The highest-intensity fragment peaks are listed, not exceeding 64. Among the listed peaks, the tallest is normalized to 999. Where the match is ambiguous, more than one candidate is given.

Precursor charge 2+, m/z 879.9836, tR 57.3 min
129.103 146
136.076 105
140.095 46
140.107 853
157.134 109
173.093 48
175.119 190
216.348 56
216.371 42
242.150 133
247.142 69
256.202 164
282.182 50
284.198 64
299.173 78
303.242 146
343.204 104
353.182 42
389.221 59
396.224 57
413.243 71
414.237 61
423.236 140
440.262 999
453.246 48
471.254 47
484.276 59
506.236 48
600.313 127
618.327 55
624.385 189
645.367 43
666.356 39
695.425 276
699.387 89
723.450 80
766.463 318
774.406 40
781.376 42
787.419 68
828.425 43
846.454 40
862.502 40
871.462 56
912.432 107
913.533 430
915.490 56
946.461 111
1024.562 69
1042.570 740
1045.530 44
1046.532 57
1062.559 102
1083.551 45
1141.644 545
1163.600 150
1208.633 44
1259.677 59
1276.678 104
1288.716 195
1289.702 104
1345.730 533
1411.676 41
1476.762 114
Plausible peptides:
1. ATGK(prop)GFVEFAAK(prop)PPAR [strong]
Modifications: propionylation on K4 and propionylation on K12
Formula: C82H127N21O22
Precursor error: +3.5 ppm
Explained intensity: 62%
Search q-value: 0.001
Source protein: Paraspeckle component 1 (PSPC1, Q8WXF1)
Protein positions: 195-210
Neutral mass: 1757.953 Da
Peak labels: 173.093 (b2), 175.119 (y1), 242.150 (GK(prop) internal), 282.182 (K(prop)P internal), 299.173 (GK(prop)G internal), 343.204 (y3), 389.221 (K(prop)GF internal), 396.224 (b4-H2O), 414.237 (b4), 423.236 (y4-NH3), 440.262 (y4), 453.246 (b5-H2O), 471.254 (b5), 600.313 (b6-H2O), 618.327 (b6), 624.385 (y5), 695.425 (y6), 699.387 (b7-H2O), 766.463 (y7), 828.425 (b8-H2O), 871.462 (parent-NH3^2+), 913.533 (y8), 1024.562 (y9-H2O), 1042.570 (y9), 1046.532 (b10-H2O), 1141.644 (y10), 1288.716 (y11), 1345.730 (y12)

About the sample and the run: Species sampled: Homo sapiens. Sample conditions: strain: U2OS; material: cells (histone gel bands from total extract). enzyme=trypsin. MS/MS on Q Exactive HF, fragmentation by HCD.